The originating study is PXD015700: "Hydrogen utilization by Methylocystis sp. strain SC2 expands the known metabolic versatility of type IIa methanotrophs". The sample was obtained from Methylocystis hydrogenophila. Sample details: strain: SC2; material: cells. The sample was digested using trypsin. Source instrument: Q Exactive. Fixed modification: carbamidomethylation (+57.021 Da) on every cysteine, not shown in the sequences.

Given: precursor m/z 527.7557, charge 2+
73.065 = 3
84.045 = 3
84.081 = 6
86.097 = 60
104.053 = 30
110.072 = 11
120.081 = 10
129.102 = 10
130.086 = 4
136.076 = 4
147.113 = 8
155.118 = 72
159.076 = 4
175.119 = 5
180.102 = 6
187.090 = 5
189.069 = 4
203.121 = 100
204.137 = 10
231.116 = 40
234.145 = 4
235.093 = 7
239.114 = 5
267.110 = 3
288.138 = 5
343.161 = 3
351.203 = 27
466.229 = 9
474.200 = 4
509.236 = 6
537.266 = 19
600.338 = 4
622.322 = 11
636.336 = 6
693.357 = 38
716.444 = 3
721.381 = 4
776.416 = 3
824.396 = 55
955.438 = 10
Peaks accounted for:
84.081 imm(K-NH3)
104.053 imm(M)
120.081 imm(F)
129.102 y1-H2O
130.086 y1-NH3
147.113 y1
189.069 internal MG
203.121 a2
204.137 y2
231.116 b2
288.138 internal MGV
343.161 internal GVAD
351.203 y3
466.229 y4
537.266 y5
636.336 y6
693.357 y7
824.396 y8
955.438 y9
Top hit: VMMGVADFGK, confident
Modified residues: none | Monoisotopic mass: 1053.4987 Da | Precursor mass error: -1.8 ppm | Order not fixed by the main ion series: none